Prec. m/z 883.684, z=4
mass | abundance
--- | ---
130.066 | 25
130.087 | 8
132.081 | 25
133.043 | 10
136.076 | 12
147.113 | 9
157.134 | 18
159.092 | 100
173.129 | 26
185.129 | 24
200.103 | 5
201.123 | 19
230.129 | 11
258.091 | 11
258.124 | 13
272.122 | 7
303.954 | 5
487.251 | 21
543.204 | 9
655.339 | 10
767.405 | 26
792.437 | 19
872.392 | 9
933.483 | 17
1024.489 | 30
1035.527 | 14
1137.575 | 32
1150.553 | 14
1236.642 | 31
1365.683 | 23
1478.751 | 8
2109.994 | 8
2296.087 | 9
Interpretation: LAVTTHGSPC[Carbamidomethyl]LVWASSDAEALSKDQDFNREVK - highly likely
Modified residues: carbamidomethylation on C10 | Calculated monoisotopic mass: 3530.7100 Da | Protein match: Prothrombin (F2, F7BFJ1) | Location: 225-256 | Taxon: Equus caballus
Peaks accounted for: {"y1-NH3": 130.087, "imm C(cam)": 133.043, "y1": 147.113, "a2": 157.134, "imm W": 159.092, "internal-VT-CO": 173.129, "b2": 185.129, "internal-VT": 201.123, "internal-WA-CO": 230.129, "internal-PC[Carbamidomethyl]": 258.091, "internal-WA": 258.124, "internal-AEA": 272.122, "b8": 767.405, "y6": 792.437, "b10": 1024.489, "y8": 1035.527, "b11": 1137.575, "y9": 1150.553, "b12": 1236.642, "y11": 1365.683, "y12": 1478.751, "y19": 2109.994, "y20": 2296.087}

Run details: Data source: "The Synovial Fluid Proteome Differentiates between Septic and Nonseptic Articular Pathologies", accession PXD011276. Organism: Equus caballus. Sample details: material: synovial fluid; health: osteochondrosis; extract: ProteoMiner low-abundance protein enrichment, on-bead tryptic digest. Digestion was done with trypsin. The mass spectrometer was Q Exactive.